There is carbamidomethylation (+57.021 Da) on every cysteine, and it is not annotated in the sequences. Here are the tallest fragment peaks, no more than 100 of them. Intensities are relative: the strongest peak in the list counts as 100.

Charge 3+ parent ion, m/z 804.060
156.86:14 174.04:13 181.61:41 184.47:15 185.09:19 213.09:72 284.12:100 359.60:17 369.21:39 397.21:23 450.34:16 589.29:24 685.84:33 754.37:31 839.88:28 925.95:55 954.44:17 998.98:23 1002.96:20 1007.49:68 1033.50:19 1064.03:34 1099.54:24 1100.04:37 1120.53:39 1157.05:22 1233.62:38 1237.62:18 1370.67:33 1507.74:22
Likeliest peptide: PDALYTIEHHLSADDLETLEK [0.99]
Modified residues: none
Molecular formula: C106H164N26O38
Calculated monoisotopic mass: 2409.1700 Da
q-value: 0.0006
Observed mass: 2409.158 Da
Stretches of unproven order: T6-E8, A13-D15, L16-K21
Explained peaks:
| m/z | ion |
|---|---|
| 284.12 | b3 |
| 213.09 | b2 |
| 1007.49 | y17²⁺ |
| 925.95 | y16²⁺ |
| 369.21 | a4 |
| 1120.53 | y10 |
| 1233.62 | y11 |
| 1100.04 | y19²⁺ iso1 |
| 1064.03 | y18²⁺ |
| 1370.67 | y12 |
| 685.84 | y12²⁺ |
| 754.37 | y13²⁺ |
| 839.88 | b15²⁺ |
| 1099.54 | y19²⁺ |
| 589.29 | b10²⁺ |
| 998.98 | y17-NH3²⁺ |
| 397.21 | b4 |
| 1507.74 | y13 |
| 1157.05 | y20²⁺ |
| 185.09 | a2 |
| 1033.50 | y9 |

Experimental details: Protease for the digest: trypsin. Precursors were fragmented using HCD; instrument: Orbitrap Fusion Lumos.